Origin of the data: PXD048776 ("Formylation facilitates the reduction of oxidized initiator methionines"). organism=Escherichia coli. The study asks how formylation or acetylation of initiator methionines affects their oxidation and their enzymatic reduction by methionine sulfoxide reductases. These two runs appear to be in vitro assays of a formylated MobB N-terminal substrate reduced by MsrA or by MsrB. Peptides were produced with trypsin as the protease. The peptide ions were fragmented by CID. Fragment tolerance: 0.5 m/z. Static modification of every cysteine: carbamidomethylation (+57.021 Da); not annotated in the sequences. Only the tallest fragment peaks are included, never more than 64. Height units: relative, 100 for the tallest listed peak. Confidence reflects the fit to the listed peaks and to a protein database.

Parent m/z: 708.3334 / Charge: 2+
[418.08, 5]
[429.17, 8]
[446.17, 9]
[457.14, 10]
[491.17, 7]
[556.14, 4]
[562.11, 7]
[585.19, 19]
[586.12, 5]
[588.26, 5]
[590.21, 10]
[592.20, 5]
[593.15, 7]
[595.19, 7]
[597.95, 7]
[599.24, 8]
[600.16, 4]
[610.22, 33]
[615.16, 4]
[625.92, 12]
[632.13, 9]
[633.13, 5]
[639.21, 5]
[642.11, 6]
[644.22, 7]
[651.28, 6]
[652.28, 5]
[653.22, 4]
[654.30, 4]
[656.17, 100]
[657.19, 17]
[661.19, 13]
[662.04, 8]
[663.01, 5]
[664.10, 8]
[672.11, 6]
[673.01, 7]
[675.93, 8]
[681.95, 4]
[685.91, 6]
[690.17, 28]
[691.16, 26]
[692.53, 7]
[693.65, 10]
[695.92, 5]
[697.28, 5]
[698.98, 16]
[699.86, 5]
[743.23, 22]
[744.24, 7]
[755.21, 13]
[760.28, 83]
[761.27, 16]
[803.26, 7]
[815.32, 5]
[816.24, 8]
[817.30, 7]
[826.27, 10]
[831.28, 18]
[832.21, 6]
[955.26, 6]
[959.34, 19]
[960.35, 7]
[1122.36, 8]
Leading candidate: AQNFEAVAQYQF
Confidence in the match: secure
Modified residues: none | Formula: C65H90N16O20 | Monoisotopic mass: 1414.6517 Da | Precursor error: +0.4 ppm | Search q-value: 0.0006 | Organism: Escherichia coli | Specificity: one end was not made by the enzyme
Annotation:
457.14 → y3
585.19 → y4
656.17 → y5
755.21 → y6
826.27 → y7
955.26 → y8
590.21 → b5
661.19 → b6
760.28 → b7
831.28 → b8
959.34 → b9
1122.36 → b10
639.21 → y5-NH3
644.22 → b6-NH3
743.23 → b7-NH3
562.11 → a5
803.26 → a8
586.12 → y4 isotope
657.19 → y5 isotope
744.24 → b7-NH3 isotope
761.27 → b7 isotope
832.21 → b8 isotope
960.35 → b9 isotope